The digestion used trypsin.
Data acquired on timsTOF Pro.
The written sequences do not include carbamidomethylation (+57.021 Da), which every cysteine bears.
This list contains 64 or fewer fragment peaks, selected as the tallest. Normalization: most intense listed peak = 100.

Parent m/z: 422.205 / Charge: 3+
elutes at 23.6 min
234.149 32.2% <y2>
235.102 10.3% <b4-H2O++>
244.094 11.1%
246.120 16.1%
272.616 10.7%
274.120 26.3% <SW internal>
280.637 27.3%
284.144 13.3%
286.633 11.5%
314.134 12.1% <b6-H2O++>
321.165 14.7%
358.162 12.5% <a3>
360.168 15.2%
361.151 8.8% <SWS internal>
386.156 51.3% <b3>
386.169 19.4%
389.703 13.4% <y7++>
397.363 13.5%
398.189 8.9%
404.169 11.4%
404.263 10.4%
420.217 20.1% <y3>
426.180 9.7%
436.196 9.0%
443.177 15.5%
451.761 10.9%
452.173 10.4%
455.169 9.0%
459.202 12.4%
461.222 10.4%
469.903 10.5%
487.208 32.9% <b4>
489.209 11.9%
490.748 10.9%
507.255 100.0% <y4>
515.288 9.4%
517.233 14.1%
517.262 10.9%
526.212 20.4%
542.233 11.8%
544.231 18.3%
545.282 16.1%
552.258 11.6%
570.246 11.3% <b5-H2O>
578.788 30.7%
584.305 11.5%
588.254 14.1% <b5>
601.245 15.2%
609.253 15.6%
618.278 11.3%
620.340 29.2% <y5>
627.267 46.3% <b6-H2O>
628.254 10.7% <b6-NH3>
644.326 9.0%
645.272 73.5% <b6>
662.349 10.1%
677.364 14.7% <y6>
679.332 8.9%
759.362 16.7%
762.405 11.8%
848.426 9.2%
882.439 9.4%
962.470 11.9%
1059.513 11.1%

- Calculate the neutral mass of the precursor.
  1263.593 Da, where the mass equals 3 times (m/z − 1.00728).

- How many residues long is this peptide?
  The peptide is 11 residues long.

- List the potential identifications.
  1. [Gln->pyro-Glu]-QHHTTGLSWSK (0.99)

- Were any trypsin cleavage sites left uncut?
  No.